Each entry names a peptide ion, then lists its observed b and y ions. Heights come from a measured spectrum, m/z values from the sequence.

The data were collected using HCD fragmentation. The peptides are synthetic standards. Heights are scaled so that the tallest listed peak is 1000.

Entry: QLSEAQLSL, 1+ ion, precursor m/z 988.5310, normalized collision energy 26
#1 219.134=52 = y2
#2 242.150=275 = b2
#3 329.182=126 = b3
#4 332.218=70 = y3
#5 458.225=217 = b4
#6 460.277=240 = y4
#7 529.262=1000 = b5
#8 531.314=134 = y5
#9 657.320=922 = b6
#10 660.356=67 = y6
#11 747.388=160 = y7
#12 770.404=1000 = b7
#13 857.436=372 = b8
#14 860.472=20 = y8

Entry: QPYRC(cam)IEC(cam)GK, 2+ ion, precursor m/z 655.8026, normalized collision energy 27
#1 147.113=416 = y1
#2 204.134=545 = y2
#3 364.165=1000 = y3
#4 493.208=341 = y4
#5 543.247=132 = y8++
#6 582.750=690 = b9++
#7 591.773=470 = y9++
#8 606.292=90 = y5
#9 818.398=154 = b6
#10 922.423=98 = y7
#11 947.440=451 = b7
#12 1085.487=186 = y8
#13 1107.471=193 = b8
#14 1164.492=194 = b9
#15 1182.539=119 = y9

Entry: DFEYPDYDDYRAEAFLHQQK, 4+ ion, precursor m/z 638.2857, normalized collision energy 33
#1 147.113=171 = y1
#2 263.103=925 = b2
#3 275.171=145 = y2
#4 392.145=532 = b3
#5 403.230=73 = y3
#6 464.246=47 = y11+++
#7 540.289=275 = y4
#8 665.978=1000 = y16+++
#9 695.865=919 = y11++
#10 753.378=213 = y12++
#11 800.441=154 = y6
#12 810.892=191 = y13++
#13 892.424=674 = y14++
#14 949.937=904 = y15++
#15 998.463=523 = y16++

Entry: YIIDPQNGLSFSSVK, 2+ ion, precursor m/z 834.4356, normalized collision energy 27
#1 147.113=34 = y1
#2 246.181=13 = y2
#3 277.155=718 = b2
#4 333.213=29 = y3
#5 390.239=71 = b3
#6 420.245=53 = y4
#7 505.266=190 = b4
#8 533.780=13 = y10++
#9 567.314=31 = y5
#10 582.306=832 = y11++
#11 602.318=11 = b5
#12 639.820=129 = y12++
#13 654.346=115 = y6
#14 696.362=61 = y13++
#15 730.377=15 = b6
#16 752.904=17 = y14++
#17 767.430=28 = y7
#18 824.451=101 = y8
#19 844.420=16 = b7
#20 901.441=7 = b8
#21 938.494=148 = y9
#22 1014.525=13 = b9
#23 1066.553=58 = y10
#24 1101.557=7 = b10
#25 1163.605=1000 = y11
#26 1248.626=5 = b11
#27 1278.632=438 = y12
#28 1335.658=8 = b12
#29 1391.717=301 = y13

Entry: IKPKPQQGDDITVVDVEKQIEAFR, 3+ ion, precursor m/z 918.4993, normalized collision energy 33
#1 175.119=200 = y1
#2 242.186=144 = b2
#3 322.187=53 = y2
#4 382.208=28 = y6++
#5 393.224=213 = y3
#6 446.256=145 = y7++
#7 467.334=60 = b4
#8 510.777=70 = y8++
#9 522.267=220 = y4
#10 554.293=83 = b10++
#11 560.311=115 = y9++
#12 610.835=47 = b11++
#13 617.825=99 = y10++
#14 635.351=256 = y5
#15 661.359=132 = b12++
#16 667.359=169 = y11++
#17 710.893=91 = b13++
#18 716.893=99 = y12++
#19 760.428=49 = b14++
#20 763.410=1000 = y6
#21 767.417=124 = y13++
#22 817.941=89 = b15++
#23 823.959=34 = y14++
#24 881.473=155 = y15++
#25 891.505=388 = y7
#26 967.497=102 = y17++
#27 1020.547=430 = y8
#28 1031.526=114 = y18++
#29 1060.073=32 = b19++
#30 1095.556=30 = y19++
#31 1107.579=87 = b10
#32 1119.616=270 = y9
#33 1144.082=652 = y20++
#34 1208.129=49 = y21++
#35 1220.663=50 = b11
#36 1234.643=598 = y10
#37 1256.656=139 = y22++
#38 1321.711=61 = b12
#39 1333.711=393 = y11
#40 1420.779=43 = b13
#41 1432.779=129 = y12
#42 1533.827=153 = y13
#43 1634.875=38 = b15
#44 1646.911=43 = y14
#45 1761.938=27 = y15